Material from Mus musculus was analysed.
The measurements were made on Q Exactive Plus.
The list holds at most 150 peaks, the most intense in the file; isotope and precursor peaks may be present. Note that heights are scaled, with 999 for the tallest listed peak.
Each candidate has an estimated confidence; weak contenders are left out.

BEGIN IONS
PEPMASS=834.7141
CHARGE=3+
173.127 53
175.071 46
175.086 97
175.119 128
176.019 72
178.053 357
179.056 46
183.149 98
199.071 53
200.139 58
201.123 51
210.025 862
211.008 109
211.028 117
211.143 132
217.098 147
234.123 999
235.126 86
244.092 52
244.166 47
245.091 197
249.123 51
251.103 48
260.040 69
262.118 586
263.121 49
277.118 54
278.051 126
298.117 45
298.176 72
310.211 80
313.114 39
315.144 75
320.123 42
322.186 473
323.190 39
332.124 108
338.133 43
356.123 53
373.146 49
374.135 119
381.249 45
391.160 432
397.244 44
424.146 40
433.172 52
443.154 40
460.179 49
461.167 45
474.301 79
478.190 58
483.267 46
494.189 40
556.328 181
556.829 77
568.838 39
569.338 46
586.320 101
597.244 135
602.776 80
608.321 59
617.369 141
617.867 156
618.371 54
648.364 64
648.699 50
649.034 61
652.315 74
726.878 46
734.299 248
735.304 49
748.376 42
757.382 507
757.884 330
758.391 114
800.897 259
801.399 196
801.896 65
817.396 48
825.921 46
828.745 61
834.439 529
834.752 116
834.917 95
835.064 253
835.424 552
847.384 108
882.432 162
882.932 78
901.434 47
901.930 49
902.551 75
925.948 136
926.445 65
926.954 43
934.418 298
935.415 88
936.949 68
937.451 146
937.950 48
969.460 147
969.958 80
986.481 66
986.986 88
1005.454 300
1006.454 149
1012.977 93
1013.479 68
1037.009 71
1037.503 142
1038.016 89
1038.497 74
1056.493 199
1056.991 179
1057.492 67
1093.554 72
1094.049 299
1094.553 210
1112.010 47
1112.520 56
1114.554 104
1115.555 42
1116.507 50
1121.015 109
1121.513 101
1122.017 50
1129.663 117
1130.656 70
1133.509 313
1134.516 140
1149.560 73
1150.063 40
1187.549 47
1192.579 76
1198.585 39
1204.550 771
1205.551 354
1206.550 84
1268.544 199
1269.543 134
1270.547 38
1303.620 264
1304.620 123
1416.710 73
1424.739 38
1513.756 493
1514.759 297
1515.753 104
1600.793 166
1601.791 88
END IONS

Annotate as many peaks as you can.
175.119 y1, 322.186 y2, 597.244 y4, 734.299 y5, 847.384 y6, 934.418 y7, 1005.454 y8, 1133.509 y9, 1204.550 y10, 602.776 y10^2, 1303.620 y11, 652.315 y11^2, 1416.710 y12, 1513.756 y13, 757.382 y13^2, 1600.793 y14, 800.897 y14^2, 882.432 y15^2, 925.948 y16^2, 969.460 y17^2, 1012.977 y18^2, 1056.493 y19^2, 1121.015 y20^2, 262.118 b2, 391.160 b3, 478.190 b4, 748.376 y13-H2O^2, 1112.010 y20-H2O^2, 245.091 b2-NH3, 373.146 b3-H2O, 374.135 b3-NH3, 460.179 b4-H2O, 461.167 b4-NH3, 234.123 a2, 173.127 int(SL-CO), 175.071 int(SS), 183.149 int(PL-CO), 201.123 int(SL), 211.143 int(PL), 249.123 int(FE-CO), 251.103 int(SY), 277.118 int(FE), 298.176 int(SPL), 310.211 int(PLV), 320.123 int(SSY-H2O), 338.133 int(SSY), 381.249 int(PLVA), 397.244 int(SPLV), 235.126 a2 iso1, 263.121 b2 iso1, 323.190 y2 iso1, 735.304 y5 iso1, 757.884 y13^2 iso1, 758.391 y13^2 iso2, 801.399 y14^2 iso1, 801.896 y14^2 iso2, 882.932 y15^2 iso1, 926.445 y16^2 iso1, 926.954 y16^2 iso2, 935.415 y7 iso1, 969.958 y17^2 iso1, 1006.454 y8 iso1, 1013.479 y18^2 iso1, 1056.991 y19^2 iso1, 1057.492 y19^2 iso2, 1112.520 y20-H2O^2 iso1, 1121.513 y20^2 iso1, 1122.017 y20^2 iso2, 1134.516 y9 iso1, 1205.551 y10 iso1, 1206.550 y10 iso2, 1304.620 y11 iso1, 1514.759 y13 iso1, 1515.753 y13 iso2, 1601.791 y14 iso1

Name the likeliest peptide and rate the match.
NFESSSSYSPLVAQASLHC[+57.0215]DFR
Posterior probability: 99%

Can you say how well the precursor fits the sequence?
Calc. m/z 834.7167, error -3.1 ppm.

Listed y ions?
y1, y2, y4, y5, y6, y7, y8, y9, y10, y11, y12, y13, y14, y15, y16, y17, y18, y19 and y20.